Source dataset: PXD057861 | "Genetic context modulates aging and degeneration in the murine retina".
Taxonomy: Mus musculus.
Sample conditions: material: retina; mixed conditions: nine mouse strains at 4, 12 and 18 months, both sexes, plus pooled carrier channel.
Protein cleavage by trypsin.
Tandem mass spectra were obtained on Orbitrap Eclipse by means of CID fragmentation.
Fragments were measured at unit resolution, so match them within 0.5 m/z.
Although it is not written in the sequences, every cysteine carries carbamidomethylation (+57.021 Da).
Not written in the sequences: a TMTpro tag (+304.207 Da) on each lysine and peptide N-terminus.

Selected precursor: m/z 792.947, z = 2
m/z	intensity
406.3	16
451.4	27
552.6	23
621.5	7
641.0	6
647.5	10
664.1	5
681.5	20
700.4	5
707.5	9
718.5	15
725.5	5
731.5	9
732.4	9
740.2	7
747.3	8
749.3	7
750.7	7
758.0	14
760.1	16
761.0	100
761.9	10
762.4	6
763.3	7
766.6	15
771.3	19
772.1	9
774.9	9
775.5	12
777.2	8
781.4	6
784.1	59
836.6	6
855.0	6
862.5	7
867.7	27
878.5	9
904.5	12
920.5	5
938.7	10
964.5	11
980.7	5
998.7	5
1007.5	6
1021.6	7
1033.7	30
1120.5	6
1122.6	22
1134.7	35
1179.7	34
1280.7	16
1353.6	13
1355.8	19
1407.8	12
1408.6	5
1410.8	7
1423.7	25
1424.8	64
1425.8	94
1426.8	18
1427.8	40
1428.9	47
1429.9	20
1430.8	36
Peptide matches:
1) TGPSAWETK | 99%
Modified residues: only the fixed ones
Molecular formula: C59[13C]14H115N13[15N]4O21
Calculated mass: 1583.8805 Da
Bond coverage: 7 of 8
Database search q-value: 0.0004
Source protein: Protein-L-isoaspartate O-methyltransferase domain-containing protein 2 (Pcmtd2, Q8BHD8)
Location: 201-209
Neutral mass: 1583.879 Da
Fragment matches:
mz,ion
406.3,b(1)+
451.4,y(1)+
647.5,b(4)+
681.5,y(3)+
700.4,b(5)-H2O+
718.5,b(5)+
784.1,parent-H2O++
867.7,y(4)+
904.5,b(6)+
938.7,y(5)+
1007.5,y(6)-H2O+
1033.7,b(7)+
1122.6,y(7)+
1134.7,b(8)+
1179.7,y(8)+